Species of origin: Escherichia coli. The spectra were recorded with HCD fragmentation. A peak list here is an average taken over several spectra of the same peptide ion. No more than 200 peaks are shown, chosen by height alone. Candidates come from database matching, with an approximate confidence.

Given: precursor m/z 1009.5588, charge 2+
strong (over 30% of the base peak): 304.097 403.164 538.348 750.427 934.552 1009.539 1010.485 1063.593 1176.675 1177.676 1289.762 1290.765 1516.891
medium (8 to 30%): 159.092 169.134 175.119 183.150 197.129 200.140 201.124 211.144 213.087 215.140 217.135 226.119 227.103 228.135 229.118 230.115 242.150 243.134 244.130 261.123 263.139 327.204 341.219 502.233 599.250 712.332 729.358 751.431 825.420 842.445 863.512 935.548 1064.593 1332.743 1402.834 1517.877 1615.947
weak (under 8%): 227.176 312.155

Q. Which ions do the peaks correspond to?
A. y6 750.427, y10 1176.675, y9 1063.593, y11 1289.762, y8 934.552, b3 304.097, y10 13C 1177.676, y4 538.348, y13 1516.891, y11 13C 1290.765, b4 403.164, y7 863.512, y9 13C 1064.593, internal NLL 341.219, b7 729.358, y6 13C 751.431, y1 175.119, y13 13C 1517.877, y8 13C 935.548, internal DL 229.118, internal IP-CO 183.150, internal LE-CO 215.140, b8 842.445, internal NL 228.135, internal IP 211.144, b7-NH3 712.332, y12 1402.834, y14 1615.947, internal DL-CO 201.124, b5 502.233, b8-NH3 825.420, internal LE 243.134, b6-NH3 599.250, internal NL-CO 200.140, internal VNL 327.204, internal PD 213.087, internal LL 227.176

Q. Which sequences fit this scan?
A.
  DGMVVNLLLEAIPDLHLR: very strong, 99%

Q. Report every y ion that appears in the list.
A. y1, y4, y6, y7, y8, y9, y10, y11, y12, y13 and y14.

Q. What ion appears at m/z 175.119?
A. The signal at m/z 175.119 is annotated y1: the last residue (R), charge 1+.

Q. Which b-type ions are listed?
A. b3, b4, b5, b7 and b8.

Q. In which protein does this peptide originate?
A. o-succinylbenzoate synthase (menC, P29208), residues 142 to 159.